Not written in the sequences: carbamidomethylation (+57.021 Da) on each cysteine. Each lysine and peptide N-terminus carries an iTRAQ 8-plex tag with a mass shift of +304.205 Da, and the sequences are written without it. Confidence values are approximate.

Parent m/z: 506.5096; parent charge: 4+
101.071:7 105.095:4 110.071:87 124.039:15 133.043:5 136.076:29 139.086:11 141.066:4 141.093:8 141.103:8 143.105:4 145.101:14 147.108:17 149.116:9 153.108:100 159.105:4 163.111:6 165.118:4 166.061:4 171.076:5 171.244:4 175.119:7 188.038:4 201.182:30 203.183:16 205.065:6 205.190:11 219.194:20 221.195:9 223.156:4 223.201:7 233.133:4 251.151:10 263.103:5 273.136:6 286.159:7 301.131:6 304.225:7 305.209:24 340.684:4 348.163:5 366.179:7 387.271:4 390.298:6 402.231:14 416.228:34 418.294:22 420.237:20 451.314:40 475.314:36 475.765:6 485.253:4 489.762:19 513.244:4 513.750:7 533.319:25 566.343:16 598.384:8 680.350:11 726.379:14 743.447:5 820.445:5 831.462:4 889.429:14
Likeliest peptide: LGM[+15.9949]FDLHYCDK, firm, 99%
Mods: oxidation on M3 | Chemical formula: C76[13C]14H139N21[15N]2O25S2 | Monoisotopic mass: 2022.0164 Da | Precursor mass error: -3.5 ppm | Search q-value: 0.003
Interpreted peaks:
101.071 7 unknown
105.095 4 unknown
110.071 87 immonium H
124.039 15 unknown
133.043 5 immonium C(cam)
136.076 29 immonium Y
139.086 11 unknown
141.066 4 unknown
141.093 8 unknown
141.103 8 unknown
143.105 4 unknown
145.101 14 unknown
147.108 17 unknown
149.116 9 unknown
153.108 100 unknown
159.105 4 unknown
163.111 6 unknown
165.118 4 unknown
166.061 4 unknown
171.076 5 unknown
171.244 4 unknown
175.119 7 unknown
188.038 4 unknown
201.182 30 unknown
203.183 16 unknown
205.065 6 unknown
205.190 11 unknown
219.194 20 unknown
221.195 9 unknown
223.156 4 unknown
223.201 7 unknown
233.133 4 unknown
251.151 10 unknown
263.103 5 unknown
273.136 6 unknown
286.159 7 unknown
301.131 6 unknown
304.225 7 unknown
305.209 24 intact tag
340.684 4 unknown
348.163 5 unknown
366.179 7 unknown
387.271 4 unknown
390.298 6 a1+
402.231 14 unknown
416.228 34 unknown
418.294 22 b1+
420.237 20 unknown
451.314 40 y1+
475.314 36 b2+
475.765 6 unknown
485.253 4 unknown
489.762 19 unknown
513.244 4 FDLH internal
513.750 7 y5++
533.319 25 unknown
566.343 16 y2+
598.384 8 unknown
680.350 11 unknown
726.379 14 y3+
743.447 5 unknown
820.445 5 b5-CH4SO+
831.462 4 unknown
889.429 14 y4+

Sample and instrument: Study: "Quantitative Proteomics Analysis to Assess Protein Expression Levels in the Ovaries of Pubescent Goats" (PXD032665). The origin of the sample is Capra hircus. Experimental condition: strain: Anhui white goat; material: ovary; itraq mix: prepubertal and pubertal ovaries. The protein sample was treated with trypsin for digestion. Acquisition instrument: Q Exactive HF.